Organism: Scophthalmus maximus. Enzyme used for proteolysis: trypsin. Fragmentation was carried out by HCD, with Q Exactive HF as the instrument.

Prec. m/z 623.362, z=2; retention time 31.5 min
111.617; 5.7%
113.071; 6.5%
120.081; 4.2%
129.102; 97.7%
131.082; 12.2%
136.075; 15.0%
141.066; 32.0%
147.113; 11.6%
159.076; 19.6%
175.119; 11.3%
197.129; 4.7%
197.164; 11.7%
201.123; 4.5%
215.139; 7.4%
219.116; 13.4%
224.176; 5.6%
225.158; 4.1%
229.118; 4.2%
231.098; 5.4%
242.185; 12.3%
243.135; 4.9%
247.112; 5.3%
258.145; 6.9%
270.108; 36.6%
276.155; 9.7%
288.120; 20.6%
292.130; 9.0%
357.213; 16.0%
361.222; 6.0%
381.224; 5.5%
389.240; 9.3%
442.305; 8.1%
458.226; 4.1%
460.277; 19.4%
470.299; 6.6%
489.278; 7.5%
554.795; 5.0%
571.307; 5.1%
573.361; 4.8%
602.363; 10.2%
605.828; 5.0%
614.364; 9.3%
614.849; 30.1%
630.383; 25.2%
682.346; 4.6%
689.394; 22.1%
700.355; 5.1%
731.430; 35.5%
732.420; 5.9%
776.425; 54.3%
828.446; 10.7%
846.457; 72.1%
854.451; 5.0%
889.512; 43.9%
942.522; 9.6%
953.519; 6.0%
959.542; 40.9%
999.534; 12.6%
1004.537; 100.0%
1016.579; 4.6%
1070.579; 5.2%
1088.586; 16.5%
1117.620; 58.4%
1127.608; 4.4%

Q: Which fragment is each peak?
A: y1 +R 175.119; y3 +SV 361.222; y4 +Q 489.278; y5 +L 602.363; y6 +S 689.394; y7 +S 776.425; y8 +L 889.512; y9 +D 1004.537; y10 +L 1117.620; b2 +KL 242.185; b3 +D 357.213; b4 +L 470.299; b2-H2O 224.176; b2-NH3 225.158; a4 442.305; precursor-NH3(2+) 614.849

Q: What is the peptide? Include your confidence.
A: KLDLSSLQSVR - near certain
Probably co-isolated: GTELDTGIALEK (2+), giving y1 147.113; b2 159.076; y2 276.155; b3 288.120; y3 389.240; y4 460.277; y5 573.361; y6 630.383; y7 731.430; y8 846.457; y9 959.542; y10 1088.586